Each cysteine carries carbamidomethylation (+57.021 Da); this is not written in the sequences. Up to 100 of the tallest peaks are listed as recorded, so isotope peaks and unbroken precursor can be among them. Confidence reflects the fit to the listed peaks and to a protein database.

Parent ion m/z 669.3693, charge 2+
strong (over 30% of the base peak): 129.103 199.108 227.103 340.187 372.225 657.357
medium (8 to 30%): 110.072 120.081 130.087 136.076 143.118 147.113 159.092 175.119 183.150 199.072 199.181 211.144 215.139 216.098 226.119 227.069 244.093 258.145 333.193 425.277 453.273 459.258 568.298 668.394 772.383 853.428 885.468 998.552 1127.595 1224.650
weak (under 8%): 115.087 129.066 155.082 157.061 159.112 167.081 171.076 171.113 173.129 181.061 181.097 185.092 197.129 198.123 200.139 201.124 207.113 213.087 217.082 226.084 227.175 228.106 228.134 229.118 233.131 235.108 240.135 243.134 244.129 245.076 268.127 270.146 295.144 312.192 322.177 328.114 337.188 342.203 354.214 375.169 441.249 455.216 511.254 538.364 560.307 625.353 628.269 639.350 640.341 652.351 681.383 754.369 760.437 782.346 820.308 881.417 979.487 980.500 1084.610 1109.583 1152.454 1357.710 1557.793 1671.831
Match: LPELLDPTSPQK
Match probability: 0.99
Competing matches: none in contention
Elemental formula: C60H100N14O20
Calculated mass: 1336.7238 Da
Matched intensity: 68%
Bond coverage: 10 of 11
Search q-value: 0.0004
Observed mass: 1336.724 Da
Annotated peaks: 657.36 = y6 | 227.10 = internal PE | 340.19 = b3 | 372.23 = y3 | 129.10 = y1-H2O | 199.11 = internal PT | 183.15 = a2 | 772.38 = y7 | 147.11 = y1 | 211.14 = b2 | 885.47 = y8 | 998.55 = y9 | 226.12 = internal PQ | 1127.60 = y10 | 568.30 = internal PELLD | 459.26 = y4 | 130.09 = y1-NH3 | 1224.65 = y11 | 453.27 = b4 | 425.28 = a4 | 215.14 = internal EL-CO | 199.18 = internal LL-CO | 258.15 = y2-NH3 | 681.38 = b6 | 243.13 = internal EL | 201.12 = internal LD-CO | 754.37 = y7-H2O | 342.20 = internal LLD | 639.35 = y6-H2O | 228.11 = internal PE M+1 | 229.12 = internal LD | 181.10 = internal PT-H2O | 227.18 = internal LL | 322.18 = b3-H2O | 171.11 = internal PT-CO | 312.19 = a3 | 354.21 = y3-H2O | 1109.58 = y10-H2O | 441.25 = y4-H2O | 185.09 = internal SP | 560.31 = y5 | 213.09 = internal DP | 511.25 = internal PTSPQ | 167.08 = internal SP-H2O | 198.12 = internal PQ-CO

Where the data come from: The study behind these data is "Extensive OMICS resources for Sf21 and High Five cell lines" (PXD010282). The study's record names Spodoptera frugiperda and Trichoplusia ni. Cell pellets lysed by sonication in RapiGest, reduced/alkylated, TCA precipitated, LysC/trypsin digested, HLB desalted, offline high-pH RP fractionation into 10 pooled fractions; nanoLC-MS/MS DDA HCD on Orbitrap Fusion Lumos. Recorded for this sample: strain: Sf21; material: cells; extract: tryptic peptides, high pH reversed-phase prefractionated; method: MaxQuant Andromeda peak list, HCD FTMS. Digestion: trypsin. Peaks come from MaxQuant's processed lists, in which most multiply charged fragments are given as 1+.